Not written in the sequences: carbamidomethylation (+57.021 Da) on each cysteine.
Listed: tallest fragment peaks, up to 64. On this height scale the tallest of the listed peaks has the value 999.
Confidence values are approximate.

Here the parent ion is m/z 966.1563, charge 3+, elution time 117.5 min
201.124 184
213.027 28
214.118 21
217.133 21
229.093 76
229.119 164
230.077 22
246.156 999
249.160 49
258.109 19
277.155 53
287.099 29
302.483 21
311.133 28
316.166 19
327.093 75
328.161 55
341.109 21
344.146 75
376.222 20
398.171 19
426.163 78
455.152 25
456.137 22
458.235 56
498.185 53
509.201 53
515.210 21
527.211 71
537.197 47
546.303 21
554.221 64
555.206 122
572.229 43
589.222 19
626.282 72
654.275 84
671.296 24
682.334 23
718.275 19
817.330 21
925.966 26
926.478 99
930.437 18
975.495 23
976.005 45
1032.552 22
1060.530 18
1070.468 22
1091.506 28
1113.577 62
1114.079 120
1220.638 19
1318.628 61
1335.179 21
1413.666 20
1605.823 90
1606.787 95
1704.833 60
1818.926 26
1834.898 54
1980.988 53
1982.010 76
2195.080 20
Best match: VEDNGGVYIVPAFSGLFAPYWRPDAR, fairly high, 90%
PTMs: none
Elemental formula: C136H194N34O37
Precursor error: +4.4 ppm
Backbone bonds with an ion: 10 of 25
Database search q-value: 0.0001
Source protein: Glycerol kinase GlpK (glpK, A0ACD4B1M4)
Protein positions: 338-363
Order not fixed by the main ion series: V1-E2, N4-G5, Y8-I9, P11-A18, P19-R22, P23-D24, A25-R26
Explained peaks: 246.156 = y2; 458.235 = y4; 1060.530 = y8; 925.966 = y16++; 975.495 = y17++; 1113.577 = y19++; 229.119 = b2; 344.146 = b3; 515.210 = b5; 572.229 = b6; 671.296 = b7; 498.185 = b5-NH3; 554.221 = b6-H2O; 555.206 = b6-NH3; 654.275 = b7-NH3; 817.330 = b8-NH3; 1818.926 = b18-H2O; 201.124 = a2; 214.118 = internal GGV; 229.093 = internal NGG; 230.077 = internal DN; 249.160 = internal YI-CO; 277.155 = internal YI; 287.099 = internal DNG; 316.166 = internal PAF; 328.161 = internal NGGV; 376.222 = internal VYI; 976.005 = y17++ iso1; 1114.079 = y19++ iso1

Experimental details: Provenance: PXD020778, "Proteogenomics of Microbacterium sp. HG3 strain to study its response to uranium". The specimen is from Microbacterium sp. Sample conditions: strain: HG3. enzyme=trypsin. MS instrument: Q Exactive HF.